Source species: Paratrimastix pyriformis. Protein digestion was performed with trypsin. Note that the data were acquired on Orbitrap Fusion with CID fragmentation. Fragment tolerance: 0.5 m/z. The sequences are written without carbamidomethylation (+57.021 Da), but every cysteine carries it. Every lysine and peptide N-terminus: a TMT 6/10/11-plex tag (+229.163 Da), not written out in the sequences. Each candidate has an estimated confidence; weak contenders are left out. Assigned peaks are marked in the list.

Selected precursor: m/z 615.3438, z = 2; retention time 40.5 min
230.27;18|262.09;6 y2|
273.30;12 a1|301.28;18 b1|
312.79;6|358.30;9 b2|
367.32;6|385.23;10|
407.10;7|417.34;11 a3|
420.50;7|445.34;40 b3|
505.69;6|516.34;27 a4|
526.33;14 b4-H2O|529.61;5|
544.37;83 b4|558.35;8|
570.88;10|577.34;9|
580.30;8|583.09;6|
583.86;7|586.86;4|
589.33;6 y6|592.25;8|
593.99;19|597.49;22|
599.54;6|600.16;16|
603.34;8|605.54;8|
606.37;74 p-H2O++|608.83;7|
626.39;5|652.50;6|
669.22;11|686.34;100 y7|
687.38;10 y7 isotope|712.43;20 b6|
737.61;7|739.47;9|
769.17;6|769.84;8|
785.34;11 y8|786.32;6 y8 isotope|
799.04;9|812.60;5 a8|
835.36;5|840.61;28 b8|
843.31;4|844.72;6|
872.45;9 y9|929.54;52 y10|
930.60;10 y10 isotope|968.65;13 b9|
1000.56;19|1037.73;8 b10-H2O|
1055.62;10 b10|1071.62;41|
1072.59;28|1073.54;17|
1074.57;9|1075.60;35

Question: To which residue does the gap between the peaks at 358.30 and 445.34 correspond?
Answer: The residue mass of serine (S) is 87.03, which matches the gap of 87.04.

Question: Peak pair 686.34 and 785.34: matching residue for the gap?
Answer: Difference 99.00, in line with valine (V) (residue mass 99.07).

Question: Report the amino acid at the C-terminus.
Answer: That is arginine (R).

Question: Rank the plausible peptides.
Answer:
- AGSVPAGAQSR (prob. 99%)